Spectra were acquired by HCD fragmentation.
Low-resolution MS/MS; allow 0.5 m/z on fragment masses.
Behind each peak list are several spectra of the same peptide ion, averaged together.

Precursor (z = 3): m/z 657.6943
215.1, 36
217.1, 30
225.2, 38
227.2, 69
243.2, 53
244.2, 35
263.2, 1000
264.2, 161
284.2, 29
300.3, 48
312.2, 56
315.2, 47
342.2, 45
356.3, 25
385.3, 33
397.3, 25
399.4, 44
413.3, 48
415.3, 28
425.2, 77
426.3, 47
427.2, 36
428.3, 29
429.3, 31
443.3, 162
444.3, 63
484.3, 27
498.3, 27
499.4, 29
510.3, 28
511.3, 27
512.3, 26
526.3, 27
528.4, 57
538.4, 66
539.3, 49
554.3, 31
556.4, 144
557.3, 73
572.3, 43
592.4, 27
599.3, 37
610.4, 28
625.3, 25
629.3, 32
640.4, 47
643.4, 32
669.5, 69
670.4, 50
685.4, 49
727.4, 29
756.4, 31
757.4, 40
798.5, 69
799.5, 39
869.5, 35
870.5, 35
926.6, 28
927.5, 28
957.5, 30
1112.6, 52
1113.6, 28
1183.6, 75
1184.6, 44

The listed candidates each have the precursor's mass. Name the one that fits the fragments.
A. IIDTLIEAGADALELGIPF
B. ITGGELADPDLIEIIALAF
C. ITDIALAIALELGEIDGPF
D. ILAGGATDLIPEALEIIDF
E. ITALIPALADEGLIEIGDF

IIDTLIEAGADALELGIPF (A).

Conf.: 0.99
Marked peaks:
227.2 → b2
263.2 → y2
342.2 → b3
425.2 → b4-18
443.3 → b4
444.3 → b4+i
538.4 → b5-18
556.4 → b5
592.4 → b12^2
669.5 → b6
869.5 → b8
926.6 → b9
1112.6 → b11
1113.6 → b11+i
1183.6 → b12
1184.6 → b12+i